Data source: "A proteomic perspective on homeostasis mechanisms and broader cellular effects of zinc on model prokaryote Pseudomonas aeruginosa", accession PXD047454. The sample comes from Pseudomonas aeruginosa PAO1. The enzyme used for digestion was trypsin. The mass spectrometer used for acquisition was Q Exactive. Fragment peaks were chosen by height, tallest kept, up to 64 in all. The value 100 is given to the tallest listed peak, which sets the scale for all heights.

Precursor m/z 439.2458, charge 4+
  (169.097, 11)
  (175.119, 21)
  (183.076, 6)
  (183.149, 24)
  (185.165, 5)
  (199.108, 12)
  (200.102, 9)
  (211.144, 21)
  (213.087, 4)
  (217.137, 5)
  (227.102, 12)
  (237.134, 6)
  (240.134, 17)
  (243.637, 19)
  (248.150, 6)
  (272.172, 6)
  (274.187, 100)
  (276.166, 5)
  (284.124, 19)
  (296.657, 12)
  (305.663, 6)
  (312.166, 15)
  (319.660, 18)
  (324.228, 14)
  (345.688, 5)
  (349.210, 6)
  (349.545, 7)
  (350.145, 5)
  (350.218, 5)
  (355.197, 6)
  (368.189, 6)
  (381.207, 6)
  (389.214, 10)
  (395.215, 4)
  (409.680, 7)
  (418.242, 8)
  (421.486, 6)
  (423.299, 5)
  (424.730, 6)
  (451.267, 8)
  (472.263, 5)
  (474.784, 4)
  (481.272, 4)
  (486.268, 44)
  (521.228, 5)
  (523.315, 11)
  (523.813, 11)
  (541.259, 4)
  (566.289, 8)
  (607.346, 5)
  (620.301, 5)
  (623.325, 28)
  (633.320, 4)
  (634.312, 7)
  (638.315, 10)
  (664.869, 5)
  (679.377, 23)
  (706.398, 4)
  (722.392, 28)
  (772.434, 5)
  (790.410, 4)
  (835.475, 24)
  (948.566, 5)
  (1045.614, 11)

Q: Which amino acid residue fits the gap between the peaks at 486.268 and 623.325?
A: The spacing comes out at 137.057. That corresponds to histidine (H), residue mass 137.059.

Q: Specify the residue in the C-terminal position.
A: The residue is arginine (R).

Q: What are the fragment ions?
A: 169.097 = b2, 175.119 = y1, 183.149 = int. PI-CO, 199.108 = int. PE-CO, 211.144 = int. PI, 213.087 = int. DP, 227.102 = int. PE, 237.134 = int. VH, 243.637 = y4^2, 274.187 = y2, 284.124 = int. PAD, 312.166 = y5^2, 324.228 = int. PII, 349.210 = y9^3, 349.545 = y9^3 M+1, 350.145 = int. HPD, 350.218 = int. IVH, 355.197 = int. PEK, 389.214 = y3, 418.242 = y7^2, 421.486 = y15^4, 423.299 = int. PIIV, 474.784 = y8^2, 486.268 = y4, 523.315 = y9^2, 523.813 = y9^2 M+1, 607.346 = int. PADPII, 623.325 = y5, 638.315 = int. PEKPAD, 664.869 = y12^2, 722.392 = y6, 835.475 = y7, 948.566 = y8, 1045.614 = y9

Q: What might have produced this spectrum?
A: APEKPADPIIVHPDVR
Assignment confidence: very likely
Close rivals: none